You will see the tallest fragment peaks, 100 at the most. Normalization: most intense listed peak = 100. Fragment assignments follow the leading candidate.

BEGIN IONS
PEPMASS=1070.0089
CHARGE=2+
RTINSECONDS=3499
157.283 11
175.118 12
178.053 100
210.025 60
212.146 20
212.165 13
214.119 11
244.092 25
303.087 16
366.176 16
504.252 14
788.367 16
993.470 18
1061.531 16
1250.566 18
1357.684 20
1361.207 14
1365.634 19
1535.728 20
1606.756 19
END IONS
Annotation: 175.118: y1; 214.119: int. AAA; 244.092: b2; 504.252: y4; 993.470: y8; 1365.634: y11; 1535.728: y13
Peptide: DQFAAAGIDKEFVQDNQSR
ID confidence: good, 90%
Molecular formula: C91H139N27O33
Calculated mass: 2138.0029 Da
Error: +0.2 ppm
Backbone bonds with an ion: 6 of 18
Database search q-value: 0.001
Neutral mass: 2138.003 Da

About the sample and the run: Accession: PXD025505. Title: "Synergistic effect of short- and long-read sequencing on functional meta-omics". Recorded for this sample: organism: human gut metagenome; material: feces; clinical group: healthy; extract: protein fraction from sequential DNA/RNA/protein extraction, in-gel tryptic digest. Protein digestion was performed with trypsin. Mass spectrometer: Q Exactive HF.